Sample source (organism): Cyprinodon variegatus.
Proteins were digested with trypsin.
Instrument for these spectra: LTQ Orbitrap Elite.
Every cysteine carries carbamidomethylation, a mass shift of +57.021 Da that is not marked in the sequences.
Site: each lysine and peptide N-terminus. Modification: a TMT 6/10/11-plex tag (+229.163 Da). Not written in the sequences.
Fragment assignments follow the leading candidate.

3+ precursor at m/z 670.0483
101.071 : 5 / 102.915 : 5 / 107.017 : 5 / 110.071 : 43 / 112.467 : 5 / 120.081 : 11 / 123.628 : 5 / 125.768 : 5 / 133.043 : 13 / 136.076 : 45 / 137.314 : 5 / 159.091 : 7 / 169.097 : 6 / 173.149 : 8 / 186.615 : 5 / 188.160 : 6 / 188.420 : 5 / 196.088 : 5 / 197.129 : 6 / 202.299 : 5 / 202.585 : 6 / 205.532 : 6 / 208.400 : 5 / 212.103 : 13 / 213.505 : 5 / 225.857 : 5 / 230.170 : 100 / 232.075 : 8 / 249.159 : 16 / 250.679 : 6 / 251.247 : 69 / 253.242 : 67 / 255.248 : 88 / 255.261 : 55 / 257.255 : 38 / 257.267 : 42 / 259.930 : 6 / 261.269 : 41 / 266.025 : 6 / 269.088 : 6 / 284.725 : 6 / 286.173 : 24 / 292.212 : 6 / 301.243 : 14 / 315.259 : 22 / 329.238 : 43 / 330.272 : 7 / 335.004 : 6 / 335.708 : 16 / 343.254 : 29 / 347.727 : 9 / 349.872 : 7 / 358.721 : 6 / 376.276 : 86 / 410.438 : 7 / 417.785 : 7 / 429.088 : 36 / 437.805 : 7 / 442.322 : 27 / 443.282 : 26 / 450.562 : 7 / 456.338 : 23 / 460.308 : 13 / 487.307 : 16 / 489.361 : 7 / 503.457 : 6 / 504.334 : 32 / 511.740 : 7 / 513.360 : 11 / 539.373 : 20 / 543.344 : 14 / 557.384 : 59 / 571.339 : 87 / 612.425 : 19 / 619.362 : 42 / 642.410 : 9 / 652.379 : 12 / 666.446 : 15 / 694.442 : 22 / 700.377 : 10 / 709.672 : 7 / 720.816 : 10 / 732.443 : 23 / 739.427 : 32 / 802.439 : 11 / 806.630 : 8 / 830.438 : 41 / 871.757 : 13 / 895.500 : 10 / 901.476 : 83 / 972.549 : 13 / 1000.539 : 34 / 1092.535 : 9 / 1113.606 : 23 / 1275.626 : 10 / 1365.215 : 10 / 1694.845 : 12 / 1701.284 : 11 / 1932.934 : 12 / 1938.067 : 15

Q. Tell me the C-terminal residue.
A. Lysine, written K.

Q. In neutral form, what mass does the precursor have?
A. Taking the proton mass 1.00728 off the m/z and then multiplying by 3 gives 2007.123 Da.

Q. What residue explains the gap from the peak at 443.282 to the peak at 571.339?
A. They sit 128.057 apart, and that matches glutamine (Q) (residue mass 128.059).

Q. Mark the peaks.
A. y1+ +K 376.28 | y2+ +Q 504.33 | y3+ +D 619.36 | y4+ +L 732.44 | y5+ +Y 895.50 | b1+ +V 329.24 | b2+ +N 443.28 | b3+ +Q 571.34 | b5+ +VC 830.44 | b6+ +A 901.48 | b7+ +V 1000.54 | y2-NH3+ 487.31 | a1+ 301.24 | a3+ 543.34 | a5+ 802.44 | a7+ 972.55 | Q immonium 101.07 | C(cam) immonium 133.04 | Y immonium 136.08 | cleaved tag 230.17

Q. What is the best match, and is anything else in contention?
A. VNQVCAVLYLDQK
Est. probability: 99%
Competing matches: n/a

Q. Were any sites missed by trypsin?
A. No site was missed.

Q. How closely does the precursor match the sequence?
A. m/z (calc) = 670.0482; error = +0.1 ppm.

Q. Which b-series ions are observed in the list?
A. b1, b2, b3, b5, b6 and b7.